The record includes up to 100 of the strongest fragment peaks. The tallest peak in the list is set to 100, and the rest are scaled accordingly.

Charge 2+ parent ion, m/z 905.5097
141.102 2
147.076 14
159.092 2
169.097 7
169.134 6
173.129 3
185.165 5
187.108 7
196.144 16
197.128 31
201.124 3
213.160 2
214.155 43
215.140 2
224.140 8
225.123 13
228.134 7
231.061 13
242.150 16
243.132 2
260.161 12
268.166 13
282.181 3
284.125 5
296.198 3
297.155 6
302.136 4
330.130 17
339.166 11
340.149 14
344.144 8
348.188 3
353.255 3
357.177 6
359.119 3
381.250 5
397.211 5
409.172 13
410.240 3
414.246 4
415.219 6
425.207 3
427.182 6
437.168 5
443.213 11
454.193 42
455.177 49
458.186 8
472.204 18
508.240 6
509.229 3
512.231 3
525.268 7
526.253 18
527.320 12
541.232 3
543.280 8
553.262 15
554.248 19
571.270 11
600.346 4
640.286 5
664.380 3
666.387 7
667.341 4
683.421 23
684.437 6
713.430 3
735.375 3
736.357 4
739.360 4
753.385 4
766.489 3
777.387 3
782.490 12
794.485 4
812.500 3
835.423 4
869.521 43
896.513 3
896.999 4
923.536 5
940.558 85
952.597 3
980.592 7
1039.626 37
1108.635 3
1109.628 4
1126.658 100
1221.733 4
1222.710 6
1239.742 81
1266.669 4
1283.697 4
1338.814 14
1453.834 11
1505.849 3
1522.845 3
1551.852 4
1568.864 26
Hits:
  QIDDVLSVASVRPAVLQ, probability 0.99
Formula: C79H136N22O26
Precursor error: +2.9 ppm
Bonds covered: 13 of 16
Measured neutral mass: 1809.005 Da
Cleavage: one end was not made by the enzyme
Stretches of unproven order: Q1-I2, P13-V15
Peak annotations:
* 141.102 = PA-CO internal
* 147.076 = y1
* 169.097 = PA internal
* 173.129 = LS-CO internal
* 185.165 = VL-CO internal
* 187.108 = SV internal
* 201.124 = LS internal
* 213.160 = VL internal
* 214.155 = a2
* 224.140 = b2-H2O
* 225.123 = b2-NH3
* 231.061 = DD internal
* 242.150 = b2
* 243.132 = y2-NH3
* 260.161 = y2
* 268.166 = PAV internal
* 330.130 = DDV internal
* 339.166 = b3-H2O
* 340.149 = b3-NH3
* 344.144 = IDD internal
* 357.177 = b3
* 381.250 = PAVL internal
* 414.246 = ASVR internal
* 415.219 = DVLS internal
* 443.213 = IDDV internal
* 454.193 = b4-H2O
* 455.177 = b4-NH3
* 472.204 = b4
* 527.320 = y5
* 543.280 = a5
* 553.262 = b5-H2O
* 554.248 = b5-NH3
* 571.270 = b5
* 666.387 = y6-NH3
* 683.421 = y6
* 753.385 = b7-H2O
* 782.490 = y7
* 869.521 = y8
* 896.999 = precursor-NH3++
* 923.536 = y9-NH3
* 940.558 = y9
* 1039.626 = y10
* 1109.628 = y11-NH3
* 1126.658 = y11
* 1221.733 = y12-H2O
* 1222.710 = y12-NH3
* 1239.742 = y12
* 1266.669 = b12-NH3
* 1283.697 = b12
* 1338.814 = y13
* 1453.834 = y14
* 1551.852 = y15-NH3
* 1568.864 = y15

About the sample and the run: Sample: Equus caballus. Digestion of the proteins employed trypsin. Fragmentation mode: HCD.